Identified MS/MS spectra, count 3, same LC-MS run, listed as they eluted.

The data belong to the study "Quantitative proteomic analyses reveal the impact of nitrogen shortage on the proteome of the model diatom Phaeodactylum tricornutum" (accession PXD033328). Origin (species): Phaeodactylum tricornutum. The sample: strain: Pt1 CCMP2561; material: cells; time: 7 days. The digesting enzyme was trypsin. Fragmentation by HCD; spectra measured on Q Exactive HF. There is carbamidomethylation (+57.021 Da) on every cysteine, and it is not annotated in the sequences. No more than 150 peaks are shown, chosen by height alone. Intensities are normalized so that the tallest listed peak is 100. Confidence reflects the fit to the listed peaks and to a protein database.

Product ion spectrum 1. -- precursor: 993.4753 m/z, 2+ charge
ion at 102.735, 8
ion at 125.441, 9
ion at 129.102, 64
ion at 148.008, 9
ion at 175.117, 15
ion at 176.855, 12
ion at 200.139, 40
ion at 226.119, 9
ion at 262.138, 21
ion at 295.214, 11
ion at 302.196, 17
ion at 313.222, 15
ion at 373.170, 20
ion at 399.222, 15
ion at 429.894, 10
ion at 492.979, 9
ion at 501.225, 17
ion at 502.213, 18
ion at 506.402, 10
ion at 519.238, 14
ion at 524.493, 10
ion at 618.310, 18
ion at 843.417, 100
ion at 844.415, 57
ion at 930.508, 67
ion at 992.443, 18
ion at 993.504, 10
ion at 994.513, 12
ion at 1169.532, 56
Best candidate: AKLELM(+15.99)DPNDPQVQEDK
Chance of being right: 0.90
Formula: C83H136N22O32S
Monoisotopic mass: 1984.9412 Da
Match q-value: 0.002
Labelled peaks:
m/z 129.102: y1-H2O
m/z 200.139: b2
m/z 226.119: int(PQ)
m/z 262.138: y2
m/z 295.214: b3-H2O
m/z 313.222: b3
m/z 373.170: y3-H2O
m/z 501.225: y4-H2O
m/z 502.213: y4-NH3
m/z 519.238: y4
m/z 618.310: y5
m/z 843.417: y7
m/z 844.415: y7 13C
m/z 1169.532: y10

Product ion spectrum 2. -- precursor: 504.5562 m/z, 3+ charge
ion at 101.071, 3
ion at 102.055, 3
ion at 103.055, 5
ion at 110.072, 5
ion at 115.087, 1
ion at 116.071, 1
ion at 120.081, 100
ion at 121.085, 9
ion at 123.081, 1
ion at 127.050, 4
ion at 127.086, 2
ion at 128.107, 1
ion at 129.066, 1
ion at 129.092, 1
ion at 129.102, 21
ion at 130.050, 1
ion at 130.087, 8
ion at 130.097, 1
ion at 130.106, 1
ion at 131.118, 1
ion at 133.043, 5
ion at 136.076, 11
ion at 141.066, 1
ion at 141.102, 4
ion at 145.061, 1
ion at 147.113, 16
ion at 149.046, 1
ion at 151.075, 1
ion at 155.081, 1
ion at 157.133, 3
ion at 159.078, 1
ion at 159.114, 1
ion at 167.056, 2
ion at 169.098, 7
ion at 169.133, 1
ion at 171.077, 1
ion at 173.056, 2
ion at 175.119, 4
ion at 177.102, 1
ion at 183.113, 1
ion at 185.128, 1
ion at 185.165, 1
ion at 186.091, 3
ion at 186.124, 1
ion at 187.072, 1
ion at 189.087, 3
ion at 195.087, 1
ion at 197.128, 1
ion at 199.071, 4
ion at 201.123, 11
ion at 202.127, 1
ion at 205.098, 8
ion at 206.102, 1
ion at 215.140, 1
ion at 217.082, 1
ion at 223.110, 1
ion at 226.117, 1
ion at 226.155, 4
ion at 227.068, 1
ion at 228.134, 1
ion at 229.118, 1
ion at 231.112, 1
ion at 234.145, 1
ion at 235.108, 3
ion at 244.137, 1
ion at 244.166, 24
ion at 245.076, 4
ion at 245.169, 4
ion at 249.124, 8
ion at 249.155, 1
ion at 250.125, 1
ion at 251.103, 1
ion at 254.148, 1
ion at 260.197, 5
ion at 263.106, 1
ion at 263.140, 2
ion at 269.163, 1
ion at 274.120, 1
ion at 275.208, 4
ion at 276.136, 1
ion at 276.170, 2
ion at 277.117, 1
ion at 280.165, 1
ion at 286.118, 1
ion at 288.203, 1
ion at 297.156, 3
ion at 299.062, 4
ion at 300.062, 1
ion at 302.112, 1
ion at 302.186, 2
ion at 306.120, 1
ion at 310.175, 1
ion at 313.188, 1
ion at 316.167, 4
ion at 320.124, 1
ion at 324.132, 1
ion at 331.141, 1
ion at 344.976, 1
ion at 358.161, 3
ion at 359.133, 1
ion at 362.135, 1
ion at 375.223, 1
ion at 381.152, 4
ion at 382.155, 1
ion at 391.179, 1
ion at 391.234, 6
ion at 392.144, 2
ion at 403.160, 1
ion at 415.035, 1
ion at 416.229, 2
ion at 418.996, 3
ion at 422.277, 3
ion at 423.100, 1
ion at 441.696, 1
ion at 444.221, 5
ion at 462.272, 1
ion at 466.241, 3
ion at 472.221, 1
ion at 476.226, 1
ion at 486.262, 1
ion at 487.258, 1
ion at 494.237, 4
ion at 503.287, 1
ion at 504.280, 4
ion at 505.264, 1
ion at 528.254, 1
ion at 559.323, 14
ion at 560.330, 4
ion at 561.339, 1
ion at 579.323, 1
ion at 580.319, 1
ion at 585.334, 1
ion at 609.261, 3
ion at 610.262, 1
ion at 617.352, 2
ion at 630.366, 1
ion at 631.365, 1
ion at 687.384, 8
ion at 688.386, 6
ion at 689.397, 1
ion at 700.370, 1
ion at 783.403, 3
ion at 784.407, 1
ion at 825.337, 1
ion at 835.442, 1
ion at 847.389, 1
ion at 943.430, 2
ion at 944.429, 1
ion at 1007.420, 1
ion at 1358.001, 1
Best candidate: FEDLCM(+15.99)DYFKK
Chance of being right: 0.99
Formula: C68H98N14O21S2
Monoisotopic mass: 1510.6472 Da
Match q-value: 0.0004
Labelled peaks:
m/z 102.055: immonium E
m/z 120.081: immonium F
m/z 121.085: immonium F 13C
m/z 129.102: y1-H2O
m/z 130.087: y1-NH3
m/z 133.043: immonium C(cam)
m/z 136.076: immonium Y
m/z 147.113: y1
m/z 249.124: a2
m/z 250.125: a2 13C
m/z 275.208: y2
m/z 277.117: b2
m/z 358.161: int(EDL)
m/z 392.144: b3
m/z 422.277: y3
m/z 423.100: int(CM(+15.99)D)
m/z 585.334: y4
m/z 609.261: y9-H2O++
m/z 700.370: y5
m/z 783.403: y6-CH4SO
m/z 784.407: y6-CH4SO 13C
m/z 847.389: y6
m/z 943.430: y7-CH4SO
m/z 944.429: y7-CH4SO 13C
m/z 1007.420: y7

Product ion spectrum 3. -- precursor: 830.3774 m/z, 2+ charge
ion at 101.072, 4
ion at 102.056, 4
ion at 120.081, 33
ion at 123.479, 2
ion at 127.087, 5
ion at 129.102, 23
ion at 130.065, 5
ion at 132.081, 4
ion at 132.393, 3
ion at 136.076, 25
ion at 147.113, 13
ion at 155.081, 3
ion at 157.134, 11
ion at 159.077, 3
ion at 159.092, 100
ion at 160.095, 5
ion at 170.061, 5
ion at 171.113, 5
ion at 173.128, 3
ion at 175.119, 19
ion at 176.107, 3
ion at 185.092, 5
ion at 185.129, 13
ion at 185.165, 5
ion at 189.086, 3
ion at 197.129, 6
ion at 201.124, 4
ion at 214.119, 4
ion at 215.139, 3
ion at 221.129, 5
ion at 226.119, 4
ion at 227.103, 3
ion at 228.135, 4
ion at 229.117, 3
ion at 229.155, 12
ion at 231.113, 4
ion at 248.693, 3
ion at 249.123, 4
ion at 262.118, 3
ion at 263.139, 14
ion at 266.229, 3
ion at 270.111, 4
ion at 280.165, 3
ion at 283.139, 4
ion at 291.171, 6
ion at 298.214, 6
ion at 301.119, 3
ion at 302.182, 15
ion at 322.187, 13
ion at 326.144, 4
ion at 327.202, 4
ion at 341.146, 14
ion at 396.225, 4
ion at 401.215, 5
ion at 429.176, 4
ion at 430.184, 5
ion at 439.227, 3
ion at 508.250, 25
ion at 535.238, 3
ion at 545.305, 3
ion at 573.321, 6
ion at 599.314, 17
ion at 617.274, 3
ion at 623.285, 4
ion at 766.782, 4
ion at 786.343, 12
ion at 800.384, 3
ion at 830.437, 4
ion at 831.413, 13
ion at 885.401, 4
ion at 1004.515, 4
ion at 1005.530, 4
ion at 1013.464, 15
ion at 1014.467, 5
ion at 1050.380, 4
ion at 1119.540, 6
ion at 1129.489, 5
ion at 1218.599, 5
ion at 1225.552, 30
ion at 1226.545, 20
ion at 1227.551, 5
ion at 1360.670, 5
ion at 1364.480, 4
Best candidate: FTWPDGAVYDGEFR
Chance of being right: 0.99
Formula: C78H102N18O23
Monoisotopic mass: 1658.7365 Da
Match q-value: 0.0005
Labelled peaks:
m/z 102.056: immonium E
m/z 120.081: immonium F
m/z 136.076: immonium Y
m/z 159.092: immonium W
m/z 160.095: immonium W 13C
m/z 171.113: int(AV)
m/z 175.119: y1
m/z 221.129: a2
m/z 228.135: int(GAV)
m/z 231.113: b2-H2O
m/z 249.123: b2
m/z 263.139: int(VY)
m/z 322.187: y2
m/z 341.146: int(PDGA)
m/z 508.250: y4
m/z 623.285: y5
m/z 786.343: y6
m/z 885.401: y7
m/z 1013.464: y9
m/z 1014.467: y9 13C
m/z 1225.552: y11
m/z 1226.545: y11 13C
m/z 1227.551: y11 13C2